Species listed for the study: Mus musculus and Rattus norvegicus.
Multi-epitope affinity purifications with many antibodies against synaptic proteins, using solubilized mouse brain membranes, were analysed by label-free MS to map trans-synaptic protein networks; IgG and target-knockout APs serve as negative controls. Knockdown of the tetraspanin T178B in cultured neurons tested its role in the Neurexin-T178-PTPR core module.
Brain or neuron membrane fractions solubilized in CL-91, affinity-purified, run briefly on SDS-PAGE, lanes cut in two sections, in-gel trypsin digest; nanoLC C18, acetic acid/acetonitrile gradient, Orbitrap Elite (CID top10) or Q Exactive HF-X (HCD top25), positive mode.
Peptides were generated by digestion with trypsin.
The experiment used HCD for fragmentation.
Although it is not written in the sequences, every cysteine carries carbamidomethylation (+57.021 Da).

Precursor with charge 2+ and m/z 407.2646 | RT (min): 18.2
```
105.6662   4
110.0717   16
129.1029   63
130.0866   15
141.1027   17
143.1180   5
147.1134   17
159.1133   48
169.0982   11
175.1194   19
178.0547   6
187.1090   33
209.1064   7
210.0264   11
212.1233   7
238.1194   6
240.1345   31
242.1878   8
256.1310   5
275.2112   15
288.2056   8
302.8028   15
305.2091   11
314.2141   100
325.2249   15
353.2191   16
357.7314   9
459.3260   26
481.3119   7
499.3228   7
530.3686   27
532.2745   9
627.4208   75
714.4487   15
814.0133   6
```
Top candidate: VSPAALKK - 0.65 / VSPAAIKK - 0.35
Mass alone cannot separate the I and L versions.
Peaks accounted for, taking the likeliest candidate: 147.1134 [y1]; 275.2112 [y2]; 459.3260 [y4]; 530.3686 [y5]; 627.4208 [y6]; 314.2141 [y6^2]; 714.4487 [y7]; 357.7314 [y7^2]; 187.1090 [b2]; 129.1029 [y1-18]; 130.0866 [y1-17]; 169.0982 [b2-18]; 159.1133 [a2]; 238.1194 [int SPA-18]; 240.1345 [int PAA]; 242.1878 [int LK]; 256.1310 [int SPA]; 353.2191 [int PAAL]; 481.3119 [int PAALK]